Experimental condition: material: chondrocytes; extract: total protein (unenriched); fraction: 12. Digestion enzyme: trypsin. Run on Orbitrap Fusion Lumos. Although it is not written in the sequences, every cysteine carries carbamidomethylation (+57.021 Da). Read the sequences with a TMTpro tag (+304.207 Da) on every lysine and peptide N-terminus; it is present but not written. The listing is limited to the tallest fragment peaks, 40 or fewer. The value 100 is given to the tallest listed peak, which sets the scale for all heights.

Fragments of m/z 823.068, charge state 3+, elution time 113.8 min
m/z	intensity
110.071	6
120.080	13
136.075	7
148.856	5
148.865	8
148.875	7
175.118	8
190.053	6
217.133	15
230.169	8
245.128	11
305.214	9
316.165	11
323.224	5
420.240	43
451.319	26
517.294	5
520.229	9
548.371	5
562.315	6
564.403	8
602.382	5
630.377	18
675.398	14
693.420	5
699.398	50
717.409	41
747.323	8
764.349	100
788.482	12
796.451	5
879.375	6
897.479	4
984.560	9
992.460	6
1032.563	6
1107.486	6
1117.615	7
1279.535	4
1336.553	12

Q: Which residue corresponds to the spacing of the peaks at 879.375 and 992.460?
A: The observed gap, 113.085, agrees with the residue mass of leucine or isoleucine (L/I), 113.084.

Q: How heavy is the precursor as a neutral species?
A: Applying (m/z − 1.00728) × 3 yields 2466.182 Da.

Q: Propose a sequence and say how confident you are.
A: DPLSPFAVGGDDLDPFGCQR [near certain]

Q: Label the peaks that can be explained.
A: 175.118 y1 +R, 520.229 y4 +GCQ, 764.349 y6 +PF, 879.375 y7 +D, 992.460 y8 +L, 1107.486 y9 +D, 1279.535 y11 +GD, 1336.553 y12 +G, 420.240 b1 +D, 517.294 b2 +P, 630.377 b3 +L, 717.409 b4 +S, 1032.563 b7 +PFA, 747.323 y6-NH3, 699.398 b4-H2O, 796.451 b5-H2O, 602.382 a3, 217.133 internal PF-CO, 245.128 internal PF, 316.165 internal PFA, 120.080 imm F, 305.214 intact tag
Another precursor seems to contribute: EQLLQSNPVLEAFGNAK [z=3] - 451.319 y1, 562.315 b2, 675.398 b3, 693.420 y4, 788.482 b4, 1117.615 b7